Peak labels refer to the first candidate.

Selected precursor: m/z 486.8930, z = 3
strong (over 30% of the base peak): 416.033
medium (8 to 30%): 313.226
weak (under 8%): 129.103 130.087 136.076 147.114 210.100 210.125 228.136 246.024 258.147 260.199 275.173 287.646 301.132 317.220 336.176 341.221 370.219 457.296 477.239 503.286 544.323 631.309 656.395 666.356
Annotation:
129.103	y1-H2O
130.087	y1-NH3
136.076	immonium Y
147.114	y1
258.147	y2-NH3
275.173	y2
301.132	b2
503.286	y4
666.356	y5
Call: YHGNYSAYLDQK - probable, 90%
Calculated monoisotopic mass: 1457.6575 Da
Matched intensity: 16%
Bond coverage: 5 of 11
Protein match: Putative ATP-binding protein YdiF (ydiF, O05519)
Taxon: Bacillus subtilis
Residues whose order the peaks leave open: Y1-H2, G3-A7, L9-D10

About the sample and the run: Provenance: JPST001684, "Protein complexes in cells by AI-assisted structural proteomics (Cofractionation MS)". Sample origin: Bacillus subtilis subsp. subtilis str. 168. The digesting enzyme was trypsin. What were the spectra measured on? Q Exactive.